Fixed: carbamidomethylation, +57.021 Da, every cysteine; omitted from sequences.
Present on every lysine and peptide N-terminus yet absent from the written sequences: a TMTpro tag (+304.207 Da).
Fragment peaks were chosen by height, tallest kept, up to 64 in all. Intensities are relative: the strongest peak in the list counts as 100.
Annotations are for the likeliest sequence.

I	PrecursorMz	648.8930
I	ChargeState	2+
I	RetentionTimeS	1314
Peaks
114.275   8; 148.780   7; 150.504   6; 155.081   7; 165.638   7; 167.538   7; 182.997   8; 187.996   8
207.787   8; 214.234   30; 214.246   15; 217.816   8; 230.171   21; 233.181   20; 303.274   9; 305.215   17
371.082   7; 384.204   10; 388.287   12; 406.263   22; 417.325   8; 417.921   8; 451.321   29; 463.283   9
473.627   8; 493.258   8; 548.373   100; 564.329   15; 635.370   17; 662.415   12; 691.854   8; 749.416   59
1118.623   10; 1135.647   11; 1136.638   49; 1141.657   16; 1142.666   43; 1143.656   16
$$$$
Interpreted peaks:
305.215	intact tag
406.263	b1
451.321	y1
463.283	b2
548.373	y2
564.329	b3
635.370	b4
662.415	y3
749.416	b5
Suggested sequence: TGTANPK [0.98]
PTMs: only the fixed ones
Elemental formula: C44[13C]14H99N11[15N]4O17
Precursor error: +1.5 ppm
Matched intensity: 42%
Backbone bonds with an ion: 6 of 6
Protein's organism: Homo sapiens
Observed mass: 1295.771 Da
Residues whose order the peaks leave open: none

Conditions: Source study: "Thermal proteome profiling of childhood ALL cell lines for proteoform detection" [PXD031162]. Taxonomy: Homo sapiens. Sample conditions: material: cells; health: childhood B cell precursor acute lymphoblastic leukemia; extract: soluble protein after heat treatment; fraction: 56. The digesting enzyme was trypsin. Data were collected with HCD fragmentation on Q Exactive HF.